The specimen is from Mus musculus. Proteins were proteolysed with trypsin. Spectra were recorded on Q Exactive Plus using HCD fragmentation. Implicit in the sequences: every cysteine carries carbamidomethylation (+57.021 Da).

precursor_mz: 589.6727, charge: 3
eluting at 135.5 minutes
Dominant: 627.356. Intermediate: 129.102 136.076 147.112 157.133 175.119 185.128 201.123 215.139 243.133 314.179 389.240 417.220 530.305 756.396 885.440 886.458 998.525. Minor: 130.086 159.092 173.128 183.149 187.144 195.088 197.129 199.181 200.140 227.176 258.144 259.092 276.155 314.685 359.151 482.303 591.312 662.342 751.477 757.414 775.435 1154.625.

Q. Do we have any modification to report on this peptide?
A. None to report.

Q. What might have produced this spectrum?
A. AILTTIGVLEEPLGNAR [near certain, 99%]

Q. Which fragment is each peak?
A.
mz,ion
627.356,y6
157.133,a2
417.220,y4
314.179,y6 2+
756.396,y7
885.440,y8
185.128,b2
998.525,y9
215.139,int LT
530.305,y5
243.133,int LE
175.119,y1
482.303,b5-H2O
1154.625,y11
227.176,int IL
187.144,int LT-CO
199.181,int IL-CO
197.129,int LT-H2O
751.477,b8-H2O
259.092,int EE

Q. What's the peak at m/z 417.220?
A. m/z 417.220 is y4: the last 4 residues (GNAR), charge 1+.

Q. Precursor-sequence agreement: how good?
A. m/z (calc) = 589.6719; error = +1.4 ppm.